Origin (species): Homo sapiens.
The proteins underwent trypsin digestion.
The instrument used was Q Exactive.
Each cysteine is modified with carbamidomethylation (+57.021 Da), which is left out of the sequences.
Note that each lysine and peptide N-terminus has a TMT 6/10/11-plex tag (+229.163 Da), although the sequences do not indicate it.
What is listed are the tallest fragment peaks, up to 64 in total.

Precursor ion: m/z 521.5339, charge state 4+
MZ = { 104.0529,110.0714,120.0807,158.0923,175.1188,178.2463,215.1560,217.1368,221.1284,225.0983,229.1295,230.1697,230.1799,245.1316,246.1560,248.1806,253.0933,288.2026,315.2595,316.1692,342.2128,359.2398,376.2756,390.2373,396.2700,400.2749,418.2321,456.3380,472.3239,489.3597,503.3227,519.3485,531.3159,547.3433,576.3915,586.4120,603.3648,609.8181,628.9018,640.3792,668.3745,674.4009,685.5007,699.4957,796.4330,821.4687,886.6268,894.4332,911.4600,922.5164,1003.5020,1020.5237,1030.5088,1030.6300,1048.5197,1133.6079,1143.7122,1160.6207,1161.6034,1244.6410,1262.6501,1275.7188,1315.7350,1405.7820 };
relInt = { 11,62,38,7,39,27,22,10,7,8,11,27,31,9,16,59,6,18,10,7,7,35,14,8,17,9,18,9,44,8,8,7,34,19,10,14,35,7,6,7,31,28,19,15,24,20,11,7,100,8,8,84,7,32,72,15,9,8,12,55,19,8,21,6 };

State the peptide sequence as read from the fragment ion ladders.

The precursor ion (m/z 521.5339, charge 4+) has a neutral mass of 2082.106 Da.

y series (read from the C-terminus; start 19.018, water plus a proton):
y1 175.1188: +156.1010 = R
y2 246.1560: +71.0372 = A
y3 359.2398: +113.0838 = L/I
y4 472.3239: +113.0841 = L/I
y5 603.3648: +131.0409 = M
y6 674.4009: +71.0361 = A
y7 821.4687: +147.0678 = F
y8 922.5164: +101.0477 = T
The gap from the last y ion to the whole peptide (MH+) is 1160.60, which corresponds to an unread stretch

The b-ion series, read from the N-terminus, with a start of 1.007 (one proton):
b2 418.2321: +417.2248 = a gap that could be G + M, or S + T, after taking off the terminal +229.16
b3 531.3159: +113.0838 = L/I
b4 668.3745: +137.0586 = H
b5 796.4330: +128.0585 = Q
b6 911.4600: +115.0270 = D
b7 1048.5197: +137.0597 = H
b8 1161.6034: +113.0837 = L/I
b9 1262.6501: +101.0467 = T

These singly charged ions give only part of the sequence: [gap 417.2248]LHQDHLTFAMLLAR. Each L may be isoleucine.

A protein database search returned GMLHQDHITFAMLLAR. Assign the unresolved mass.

417.2248: (+229.16)-GM, 417.225 by calculation
Whole peptide: calculated 2082.107 Da, measured 2082.106.

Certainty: 0.99
Assigned peaks: 175.1188 [y1]; 246.1560 [y2]; 359.2398 [y3]; 472.3239 [y4]; 603.3648 [y5]; 674.4009 [y6]; 821.4687 [y7]; 922.5164 [y8]; 418.2321 [b2]; 531.3159 [b3]; 668.3745 [b4]; 796.4330 [b5]; 911.4600 [b6]; 1048.5197 [b7]; 1161.6034 [b8]; 1262.6501 [b9]; 158.0923 [y1-NH3]; 229.1295 [y2-NH3]; 342.2128 [y3-NH3]; 894.4332 [b6-NH3]; 1030.5088 [b7-H2O]; 1244.6410 [b9-H2O]; 390.2373 [a2]; 503.3227 [a3]; 640.3792 [a4]; 1020.5237 [a7]; 1133.6079 [a8]; 217.1368 [int ML-CO]; 225.0983 [int DH-CO]; 245.1316 [int ML]; 253.0933 [int DH]; 316.1692 [int AML]; 104.0529 [imm(M)]; 110.0714 [imm(H)]; 120.0807 [imm(F)]; 230.1697 [cleaved tag]